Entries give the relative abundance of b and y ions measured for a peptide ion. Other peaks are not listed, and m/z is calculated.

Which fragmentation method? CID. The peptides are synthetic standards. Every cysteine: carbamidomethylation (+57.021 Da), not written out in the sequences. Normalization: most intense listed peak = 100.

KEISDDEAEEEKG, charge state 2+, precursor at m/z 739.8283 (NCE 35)
258.1448 / 7% b2+
333.1768 / 12% y3+
371.2289 / 24% b3+
444.7009 / 12% b8++
458.2609 / 7% b4+
462.2195 / 14% y4+
573.2878 / 29% b5+
573.7435 / 10% b10++
591.2620 / 12% y5+
611.2595 / 5% y11++
638.2648 / 2% b11++
662.2991 / 24% y6+
675.7808 / 31% y12++
688.3148 / 19% b6+
702.3123 / 17% b12++
791.3417 / 31% y7+
817.3574 / 7% b7+
888.3945 / 10% b8+
906.3687 / 57% y8+
1017.4371 / 14% b9+
1021.3956 / 24% y9+
1108.4276 / 100% y10+
1146.4797 / 24% b10+
1221.5117 / 74% y11+
1275.5223 / 29% b11+

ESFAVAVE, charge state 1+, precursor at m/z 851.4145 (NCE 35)
417.2344 / 8% y4+
435.1874 / 4% b4+
488.2715 / 4% y5+
534.2559 / 22% b5+
605.2930 / 40% b6+
635.3399 / 3% y6+
704.3614 / 100% b7+
722.3719 / 4% y7+

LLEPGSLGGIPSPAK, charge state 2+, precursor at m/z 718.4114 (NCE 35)
227.1754 / 10% b2+
315.2027 / 5% y3+
356.2180 / 15% b3+
420.2529 / 1% y9++
499.2875 / 38% y5+
510.2922 / 1% b5+
540.8060 / 100% y12++
597.3243 / 4% b6+
605.3273 / 33% y13++
612.3715 / 2% y6+
661.8694 / 2% y14++
669.3930 / 6% y7+
710.4083 / 8% b7+
726.4145 / 21% y8+
767.4298 / 3% b8+
824.4512 / 2% b9+
839.4985 / 7% y9+
926.5306 / 3% y10+
937.5353 / 25% b10+
983.5520 / 3% y11+
1080.6047 / 100% y12+
1121.6201 / 4% b12+
1209.6473 / 8% y13+
1289.7100 / 2% b14+

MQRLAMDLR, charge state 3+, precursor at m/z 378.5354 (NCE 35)
175.1190 / 2% y1+
208.6074 / 1% b3++
260.1064 / 7% b2+
265.1494 / 4% b4++
267.6389 / 9% y4++
288.2030 / 83% y2+
300.6679 / 16% b5++
303.1574 / 1% y5++
359.6995 / 2% y6++
366.1882 / 4% b6++
403.2299 / 26% y3+
416.2075 / 6% b3+
423.7017 / 58% b7++
437.7500 / 29% y7++
480.2437 / 1% b8++
501.7793 / 100% y8++
529.2915 / 5% b4+
534.2704 / 32% y4+
600.3286 / 14% b5+
605.3076 / 8% y5+

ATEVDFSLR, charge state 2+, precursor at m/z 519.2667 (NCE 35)
173.0921 / 16% b2+
175.1190 / 10% y1+
261.6554 / 2% y4++
288.2030 / 11% y2+
302.1347 / 21% b3+
319.1689 / 4% y5++
368.7030 / 1% y6++
375.2350 / 43% y3+
401.2031 / 31% b4+
433.2243 / 34% y7++
483.7482 / 49% y8++
522.3035 / 3% y4+
637.3304 / 100% y5+
663.2985 / 14% b6+
736.3988 / 74% y6+
750.3304 / 11% b7+
863.4146 / 5% b8+
865.4414 / 77% y7+
966.4891 / 1% y8+

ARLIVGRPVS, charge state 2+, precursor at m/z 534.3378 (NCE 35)
228.1455 / 11% b2+
302.1711 / 11% y3+
307.6847 / 5% y6++
383.7560 / 58% b7++
420.7687 / 11% y8++
432.2823 / 21% b8++
454.3136 / 11% b4+
481.8165 / 100% b9++
498.8193 / 16% y9++
515.2936 / 32% y5+
553.3820 / 16% b5+
610.4035 / 11% b6+
614.3621 / 37% y6+
727.4461 / 32% y7+
766.5046 / 5% b7+
840.5302 / 58% y8+

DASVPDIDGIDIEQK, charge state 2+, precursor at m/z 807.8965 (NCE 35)
274.1034 / 2% b3+
275.1714 / 1% y2+
373.1718 / 7% b4+
404.2140 / 3% y3+
517.2980 / 2% y4+
621.8143 / 38% y11++
632.3250 / 9% y5+
671.3484 / 7% y12++
698.3356 / 4% b7+
714.8644 / 5% y13++
745.4091 / 1% y6+
917.4575 / 11% y8+
983.4680 / 4% b10+
1030.5415 / 3% y9+
1098.4950 / 1% b11+
1145.5685 / 2% y10+
1211.5790 / 3% b12+
1242.6212 / 100% y11+
1340.6216 / 1% b13+
1341.6897 / 2% y12+

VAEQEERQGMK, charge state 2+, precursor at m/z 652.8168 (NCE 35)
278.1533 / 4% y2+
300.1554 / 15% b3+
310.1709 / 4% y5++
335.1747 / 15% y3+
421.7038 / 3% b7++
428.2140 / 11% b4+
439.2134 / 3% y7++
463.2333 / 19% y4+
485.7331 / 7% b8++
503.2427 / 55% y8++
514.2438 / 24% b9++
557.2566 / 20% b5+
567.7640 / 97% y9++
579.7640 / 7% b10++
603.2826 / 100% y10++
619.3344 / 85% y5+
686.2991 / 15% b6+
748.3770 / 49% y6+
842.4003 / 31% b7+
877.4196 / 61% y7+
970.4589 / 41% b8+
1005.4782 / 24% y8+
1027.4803 / 39% b9+
1134.5208 / 12% y9+
1158.5208 / 97% b10+
1205.5579 / 4% y10+

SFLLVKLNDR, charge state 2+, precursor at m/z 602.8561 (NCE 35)
175.1190 / 5% y1+
235.1077 / 33% b2+
290.1459 / 2% y2+
323.1876 / 4% y5++
348.1918 / 58% b3+
372.7218 / 4% y6++
404.1888 / 24% y3+
429.2638 / 20% y7++
461.2758 / 33% b4+
485.8058 / 49% y8++
515.8002 / 6% b9++
517.2729 / 65% y4+
559.3400 / 6% y9++
560.3442 / 19% b5+
645.3679 / 100% y5+
744.4363 / 91% y6+
801.5233 / 13% b7+
857.5203 / 43% y7+
915.5662 / 2% b8+
970.6044 / 12% y8+
1030.5931 / 18% b9+

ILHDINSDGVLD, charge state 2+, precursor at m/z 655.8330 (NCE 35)
247.1288 / 22% y2+
364.2343 / 1% b3+
403.2187 / 2% y4+
454.7273 / 2% b8++
479.2613 / 2% b4+
483.2380 / 2% b9++
518.2457 / 3% y5+
532.7722 / 28% b10++
542.7489 / 3% y10++
589.3142 / 96% b11++
592.3453 / 10% b5+
599.2910 / 3% y11++
605.2777 / 7% y6+
706.3882 / 8% b6+
719.3206 / 5% y7+
793.4203 / 7% b7+
832.4047 / 2% y8+
908.4472 / 11% b8+
947.4316 / 1% y9+
965.4687 / 6% b9+
1064.5371 / 100% b10+

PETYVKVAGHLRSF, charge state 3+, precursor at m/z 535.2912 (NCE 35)
166.0863 / 10% y1+
227.1026 / 15% b2+
328.1503 / 6% b3+
330.1848 / 10% y5++
358.6956 / 5% y6++
394.2141 / 10% y7++
409.2194 / 8% y3+
443.7483 / 19% y8++
444.7449 / 6% b8++
473.2556 / 6% b9++
491.2137 / 6% b4+
507.7958 / 15% y9++
522.3035 / 15% y4+
557.3300 / 21% y10++
590.2820 / 10% b5+
598.3271 / 6% b11++
638.8617 / 16% y11++
676.3777 / 3% b12++
689.3855 / 100% y12++
716.3839 / 27% y6+
718.3770 / 11% b6+
719.8937 / 27% b13++
753.9068 / 32% y13++
787.4210 / 21% y7+
886.4894 / 10% y8+
1014.5844 / 3% y9+

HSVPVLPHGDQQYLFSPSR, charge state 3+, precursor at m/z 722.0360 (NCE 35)
225.0982 / 10% b2+
260.6476 / 1% b5++
324.1666 / 11% b3+
359.2037 / 9% y3+
365.7159 / 2% b7++
434.2454 / 4% b8++
446.2358 / 17% y4+
462.7561 / 2% b9++
520.2878 / 7% b5+
584.2989 / 4% b11++
593.3042 / 16% y5+
633.3719 / 9% b6+
648.3282 / 6% b12++
649.3122 / 3% y11++
706.3882 / 13% y6+
729.8599 / 6% b13++
730.4246 / 4% b7+
766.3680 / 38% y13++
786.4019 / 7% b14++
822.9101 / 7% y14++
859.9361 / 7% b15++
867.4835 / 2% b8+
869.4516 / 11% y7+
872.4443 / 4% y15++
903.4521 / 5% b16++
920.9706 / 100% y16++
924.5050 / 2% b9+
970.5049 / 39% y17++
997.5101 / 8% y8+
1014.0209 / 35% y18++
1125.5687 / 7% y9+
1167.5906 / 1% b11+
1240.5957 / 3% y10+
1297.6172 / 14% y11+
1434.6760 / 2% y12+
1531.7288 / 6% y13+

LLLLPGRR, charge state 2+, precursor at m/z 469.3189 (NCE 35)
175.1190 / 26% y1+
227.1754 / 67% b2+
243.1508 / 27% y4++
299.6928 / 21% y5++
331.2201 / 1% y2+
340.2595 / 63% b3+
356.2348 / 23% y6++
382.2631 / 1% b7++
388.2415 / 4% y3+
412.7769 / 22% y7++
453.3435 / 8% b4+
485.2943 / 100% y4+
598.3784 / 18% y5+
711.4624 / 20% y6+
763.5189 / 21% b7+
824.5465 / 1% y7+